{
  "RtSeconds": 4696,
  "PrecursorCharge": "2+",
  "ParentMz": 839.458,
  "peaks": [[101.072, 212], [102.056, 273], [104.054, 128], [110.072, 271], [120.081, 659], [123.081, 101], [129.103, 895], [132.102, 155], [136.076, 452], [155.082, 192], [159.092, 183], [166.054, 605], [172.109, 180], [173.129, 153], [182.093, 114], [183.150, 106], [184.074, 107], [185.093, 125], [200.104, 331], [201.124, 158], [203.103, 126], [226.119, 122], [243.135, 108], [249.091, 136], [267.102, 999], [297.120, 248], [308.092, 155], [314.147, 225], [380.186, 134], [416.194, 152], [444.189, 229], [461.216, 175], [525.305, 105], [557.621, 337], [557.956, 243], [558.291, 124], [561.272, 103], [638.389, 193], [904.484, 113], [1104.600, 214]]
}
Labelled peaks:
101.072 → a1+
102.056 → Imm-E
104.054 → Imm-M
120.081 → Imm-F
155.082 → internal GP
166.054 → y1+
172.109 → a2+
173.129 → internal IS-CO
182.093 → b2-H2O+
200.104 → b2+
201.124 → internal IS
203.103 → y2-CH4SO+
243.135 → internal EL
249.091 → y2-H2O+
267.102 → y2+
297.120 → b3-NH3+
314.147 → b3+
380.186 → y3+
444.189 → b4-NH3+
461.216 → b4+
904.484 → y8+
1104.600 → y10+
Peptide call: QANFISIKGPELLTM(+15.99)
Estimated confidence: 0.99
Mods: oxidation on M15
Calculated monoisotopic mass: 1676.8807 Da
Matched intensity: 59%
Bonds covered: 8 of 14
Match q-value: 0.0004
From protein: Transitional endoplasmic reticulum ATPase (Vcp, Q01853)
Location: 536-550
Taxon: Mus musculus
Observed mass: 1676.901 Da
Residues whose order the peaks leave open: Q1-A2, S6-I7, K8-L12

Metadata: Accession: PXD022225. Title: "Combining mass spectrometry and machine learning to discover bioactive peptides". The sample was taken from Mus musculus. Sample conditions: material: brain; strain: C57BL/KS; genotype: Lepr db/+; health: lean control; time: age 15 weeks. Protease: none. Fragmentation method: HCD.